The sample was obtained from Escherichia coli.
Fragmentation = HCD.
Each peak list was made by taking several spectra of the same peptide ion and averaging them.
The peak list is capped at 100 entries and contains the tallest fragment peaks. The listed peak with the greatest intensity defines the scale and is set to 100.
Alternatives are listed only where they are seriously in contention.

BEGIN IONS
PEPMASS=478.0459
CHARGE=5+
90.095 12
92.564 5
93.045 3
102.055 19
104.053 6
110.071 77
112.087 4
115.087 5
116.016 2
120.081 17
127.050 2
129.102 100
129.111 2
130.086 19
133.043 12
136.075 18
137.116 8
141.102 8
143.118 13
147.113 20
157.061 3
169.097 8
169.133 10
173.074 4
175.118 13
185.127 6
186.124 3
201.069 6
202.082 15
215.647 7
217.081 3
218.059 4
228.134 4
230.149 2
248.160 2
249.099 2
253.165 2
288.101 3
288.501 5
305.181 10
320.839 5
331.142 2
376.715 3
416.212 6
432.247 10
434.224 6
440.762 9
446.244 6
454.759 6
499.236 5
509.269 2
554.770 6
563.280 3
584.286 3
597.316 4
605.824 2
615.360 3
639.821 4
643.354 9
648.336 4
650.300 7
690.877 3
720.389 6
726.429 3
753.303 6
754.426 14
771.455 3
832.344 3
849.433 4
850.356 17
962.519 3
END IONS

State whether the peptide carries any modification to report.
Yes. Reportable: carbamidomethylation on C8.

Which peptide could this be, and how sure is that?
KIRFPEHC(cam)GIGIKPCSEEGTK
Estimated probability: 0.99
Competing matches: n/a

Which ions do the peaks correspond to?
102.055,Imm-E
110.071,Imm-H
112.087,Imm-R-NH3
120.081,Imm-F
129.102,y1-H2O
129.111,Imm-R
130.086,y1-NH3
133.043,Imm-C(cam)
147.113,y1
228.134,internal GIG
230.149,y2-H2O
248.160,y2
288.101,internal PCS
305.181,y3
331.142,internal C(cam)GI
416.212,y4-H2O
434.224,y4
446.244,b7-NH3++
454.759,b7++
554.770,b9-NH3++
639.821,b11-NH3++
648.336,b11++
650.300,y6
753.303,y7
754.426,b6-NH3
771.455,b6
832.344,y8-H2O
850.356,y8